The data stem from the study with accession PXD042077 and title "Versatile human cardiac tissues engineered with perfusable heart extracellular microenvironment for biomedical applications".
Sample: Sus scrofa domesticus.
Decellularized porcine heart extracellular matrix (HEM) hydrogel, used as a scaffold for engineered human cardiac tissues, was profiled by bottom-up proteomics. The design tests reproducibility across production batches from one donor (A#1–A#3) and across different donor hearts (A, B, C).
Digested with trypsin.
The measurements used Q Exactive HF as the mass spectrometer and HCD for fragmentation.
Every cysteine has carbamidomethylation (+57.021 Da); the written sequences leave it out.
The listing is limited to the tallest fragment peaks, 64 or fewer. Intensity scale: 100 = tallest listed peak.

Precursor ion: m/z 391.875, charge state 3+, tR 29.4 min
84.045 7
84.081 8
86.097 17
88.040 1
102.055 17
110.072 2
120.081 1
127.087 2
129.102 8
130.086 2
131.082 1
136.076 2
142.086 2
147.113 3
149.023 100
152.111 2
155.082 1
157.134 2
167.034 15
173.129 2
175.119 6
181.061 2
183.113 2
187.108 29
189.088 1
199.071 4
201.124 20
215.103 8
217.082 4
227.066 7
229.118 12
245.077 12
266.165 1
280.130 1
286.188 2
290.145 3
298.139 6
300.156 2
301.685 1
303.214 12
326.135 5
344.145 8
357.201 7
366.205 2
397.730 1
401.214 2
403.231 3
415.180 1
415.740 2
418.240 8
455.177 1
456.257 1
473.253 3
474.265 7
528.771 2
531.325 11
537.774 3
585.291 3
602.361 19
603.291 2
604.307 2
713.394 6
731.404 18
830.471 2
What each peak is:
147.113,y1 +K
303.214,y2 +R
152.111,y2++
418.240,y3 +D
531.325,y4 +L
266.165,y4++
602.361,y5 +A
301.685,y5++
731.404,y6 +E
366.205,y6++
830.471,y7 +V
415.740,y7++
473.253,y8++ +D
537.774,y9++ +E
229.118,b2 +VE
344.145,b3 +D
129.102,y1-H2O
130.086,y1-NH3
286.188,y2-NH3
401.214,y3-NH3
713.394,y6-H2O
357.201,y6-H2O++
528.771,y9-H2O++
326.135,b3-H2O
201.124,a2
300.156,VEA internal
415.180,DVEA internal
456.257,ALDR internal
84.045,imm E-H2O
84.081,imm K-NH3
86.097,imm L/I
88.040,imm D
102.055,imm E
Hits:
#1 VEDVEALDRK [very strong]
PTMs: none
Intensity explained: 48%
Bonds covered: 9 of 9
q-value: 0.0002
Stretches of unproven order: none